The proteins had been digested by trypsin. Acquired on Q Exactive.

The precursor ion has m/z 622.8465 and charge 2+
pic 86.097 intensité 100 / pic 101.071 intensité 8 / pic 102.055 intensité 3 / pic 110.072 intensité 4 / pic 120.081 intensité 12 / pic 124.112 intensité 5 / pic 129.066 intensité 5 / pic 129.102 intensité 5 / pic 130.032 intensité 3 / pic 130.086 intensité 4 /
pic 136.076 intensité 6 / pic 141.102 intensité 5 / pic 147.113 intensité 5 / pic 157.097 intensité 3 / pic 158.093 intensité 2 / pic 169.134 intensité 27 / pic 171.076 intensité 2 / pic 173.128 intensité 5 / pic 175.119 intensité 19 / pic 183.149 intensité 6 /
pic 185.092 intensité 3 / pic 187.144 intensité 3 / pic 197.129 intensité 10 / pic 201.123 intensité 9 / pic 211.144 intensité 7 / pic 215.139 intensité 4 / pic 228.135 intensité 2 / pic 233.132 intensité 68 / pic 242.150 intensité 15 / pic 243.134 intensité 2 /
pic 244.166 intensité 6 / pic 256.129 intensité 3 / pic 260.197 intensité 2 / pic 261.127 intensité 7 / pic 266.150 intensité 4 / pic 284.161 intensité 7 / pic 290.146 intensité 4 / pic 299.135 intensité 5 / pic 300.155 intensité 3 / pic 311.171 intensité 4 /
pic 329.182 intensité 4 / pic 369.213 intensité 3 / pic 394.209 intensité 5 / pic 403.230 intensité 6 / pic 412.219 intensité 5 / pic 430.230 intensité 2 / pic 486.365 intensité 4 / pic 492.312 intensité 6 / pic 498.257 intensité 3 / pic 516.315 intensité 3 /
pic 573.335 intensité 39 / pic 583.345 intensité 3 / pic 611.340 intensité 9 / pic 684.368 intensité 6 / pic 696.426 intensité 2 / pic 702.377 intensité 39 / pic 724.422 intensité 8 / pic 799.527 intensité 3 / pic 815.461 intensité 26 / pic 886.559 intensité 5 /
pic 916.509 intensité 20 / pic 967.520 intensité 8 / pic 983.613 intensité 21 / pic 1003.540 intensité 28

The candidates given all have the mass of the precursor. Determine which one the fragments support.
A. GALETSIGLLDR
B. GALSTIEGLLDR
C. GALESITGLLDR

Answer: B (GALSTIEGLLDR).

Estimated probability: 0.99
Fragment matches:
| m/z | ion |
|---|---|
| 86.097 | imm. L/I |
| 101.071 | a2 |
| 102.055 | imm. E |
| 129.066 | b2 |
| 158.093 | y1-NH3 |
| 173.128 | LS-CO internal |
| 175.119 | y1 |
| 187.144 | TI-CO internal |
| 197.129 | TI-H2O internal |
| 201.123 | LS internal |
| 215.139 | TI internal |
| 242.150 | b3 |
| 243.134 | IE internal |
| 290.146 | y2 |
| 300.155 | IEG internal |
| 311.171 | b4-H2O |
| 329.182 | b4 |
| 403.230 | y3 |
| 412.219 | b5-H2O |
| 430.230 | b5 |
| 516.315 | y4 |
| 573.335 | y5 |
| 684.368 | y6-H2O |
| 702.377 | y6 |
| 815.461 | y7 |
| 916.509 | y8 |
| 1003.540 | y9 |